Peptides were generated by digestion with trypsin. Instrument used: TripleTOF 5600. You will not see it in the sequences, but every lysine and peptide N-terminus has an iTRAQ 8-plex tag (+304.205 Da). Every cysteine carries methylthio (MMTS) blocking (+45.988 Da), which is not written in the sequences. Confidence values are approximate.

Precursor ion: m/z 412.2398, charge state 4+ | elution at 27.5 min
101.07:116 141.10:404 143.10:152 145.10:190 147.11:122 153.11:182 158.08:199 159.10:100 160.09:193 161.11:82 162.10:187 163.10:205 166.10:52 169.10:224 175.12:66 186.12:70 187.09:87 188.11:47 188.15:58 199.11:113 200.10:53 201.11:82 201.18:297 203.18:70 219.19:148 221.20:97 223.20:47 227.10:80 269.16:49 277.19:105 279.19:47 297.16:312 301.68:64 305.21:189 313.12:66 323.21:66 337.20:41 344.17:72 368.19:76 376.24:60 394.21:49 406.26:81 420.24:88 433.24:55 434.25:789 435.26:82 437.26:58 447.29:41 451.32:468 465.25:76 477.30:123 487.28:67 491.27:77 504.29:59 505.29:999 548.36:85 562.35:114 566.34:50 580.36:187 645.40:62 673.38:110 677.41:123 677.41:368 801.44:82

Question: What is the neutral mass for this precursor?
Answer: Subtract 1.00728 from the m/z and multiply the result by 4: 1644.930 Da.

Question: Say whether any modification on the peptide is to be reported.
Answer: No, none.

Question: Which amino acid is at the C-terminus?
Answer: Lysine, written K.

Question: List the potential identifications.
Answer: EAPAQPAPEK, high

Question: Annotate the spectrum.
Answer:
- 101.07: imm. Q
- 297.16: internal PAQ
- 305.21: intact tag
- 394.21: internal PAQP
- 406.26: a1
- 434.25: b1
- 451.32: y1
- 465.25: internal PAQPA
- 477.30: a2
- 487.28: y6^2
- 505.29: b2
- 562.35: y2-H2O
- 580.36: y2
- 673.38: b4
- 677.41: y3
- 801.44: b5

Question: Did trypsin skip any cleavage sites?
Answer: The peptide contains none.

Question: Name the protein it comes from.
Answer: Splicing factor 3A subunit 2 (SF3A2, Q15428), residues 92 to 101.

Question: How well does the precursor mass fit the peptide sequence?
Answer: A theoretical m/z of 412.2397 puts the error at +0.3 ppm.